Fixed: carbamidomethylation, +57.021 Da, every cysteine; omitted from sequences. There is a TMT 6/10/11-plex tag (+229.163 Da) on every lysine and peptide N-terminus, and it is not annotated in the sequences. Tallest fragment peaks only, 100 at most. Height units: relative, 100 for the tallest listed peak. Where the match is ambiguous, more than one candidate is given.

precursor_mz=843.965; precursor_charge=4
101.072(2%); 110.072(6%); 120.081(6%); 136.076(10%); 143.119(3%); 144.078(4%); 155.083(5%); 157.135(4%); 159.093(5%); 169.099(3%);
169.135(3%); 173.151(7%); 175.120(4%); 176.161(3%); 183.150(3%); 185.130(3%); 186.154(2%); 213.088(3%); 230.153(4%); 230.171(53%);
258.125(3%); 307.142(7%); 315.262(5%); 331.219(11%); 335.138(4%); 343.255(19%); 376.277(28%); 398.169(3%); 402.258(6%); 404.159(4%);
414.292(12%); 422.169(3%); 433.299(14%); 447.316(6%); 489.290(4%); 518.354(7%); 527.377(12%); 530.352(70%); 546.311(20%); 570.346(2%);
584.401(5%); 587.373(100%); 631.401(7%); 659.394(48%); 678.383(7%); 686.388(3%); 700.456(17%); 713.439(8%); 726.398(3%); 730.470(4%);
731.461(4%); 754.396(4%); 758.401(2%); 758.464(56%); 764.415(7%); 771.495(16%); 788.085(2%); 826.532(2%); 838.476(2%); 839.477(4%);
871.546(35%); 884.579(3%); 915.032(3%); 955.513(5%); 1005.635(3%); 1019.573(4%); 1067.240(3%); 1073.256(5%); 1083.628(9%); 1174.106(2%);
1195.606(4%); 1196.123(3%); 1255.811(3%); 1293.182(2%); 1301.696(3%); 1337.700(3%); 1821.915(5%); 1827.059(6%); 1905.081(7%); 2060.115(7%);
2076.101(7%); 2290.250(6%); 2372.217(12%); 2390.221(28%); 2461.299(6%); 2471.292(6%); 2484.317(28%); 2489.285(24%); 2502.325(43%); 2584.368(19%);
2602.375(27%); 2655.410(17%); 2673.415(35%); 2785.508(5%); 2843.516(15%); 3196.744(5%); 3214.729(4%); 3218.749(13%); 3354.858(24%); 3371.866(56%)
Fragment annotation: immonium Q 101.07 | int. GP 155.08 | int. LA-CO 157.14 | int. LA 185.13 | int. PD 213.09 | cleaved tag 230.17 | b1+ 331.22 | y1+ 376.28 | int. PDNA 398.17 | b2+ 402.26 | y2+ 433.30 | b3+ 489.29 | y3+ 530.35 | b4+ 546.31 | y4-NH3+ 570.35 | y4+ 587.37 | a5+ 631.40 | b5+ 659.39 | y5+ 700.46 | a6+ 730.47 | b6+ 758.46 | y6+ 771.50 | precursor-H2O++++ 839.48 | b7+ 871.55 | y7+ 884.58 | b9+ 1083.63 | b19++ 1195.61 | b21-NH3++ 1293.18 | b21++ 1301.70 | y14+ 1905.08 | b16+ 2076.10 | y18+ 2290.25 | b19-H2O+ 2372.22 | b19+ 2390.22 | a20+ 2461.30 | b20-H2O+ 2471.29 | y20-H2O+ 2484.32 | b20+ 2489.29 | y20+ 2502.33 | b21-H2O+ 2584.37 | b21+ 2602.38 | b22-H2O+ 2655.41 | b22+ 2673.42 | b24+ 2843.52
Rank 1: TASGIVIPDNAAEKPDQGEVLAIGPGK with a potassium ion in place of a proton (+37.956 Da); the site is not settled (90%)
Protein: Co-chaperonin GroES (groES, Q0KDR8) | Location: 21-47 | Taxon: Cupriavidus necator

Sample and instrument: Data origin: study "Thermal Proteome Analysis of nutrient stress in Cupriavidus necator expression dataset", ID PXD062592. Derived from Cupriavidus necator H16. The peptides come from proteins digested with trypsin. Acquisition instrument: Q Exactive. Fragment peaks have been charge-reduced to 1+ wherever their charge could be determined.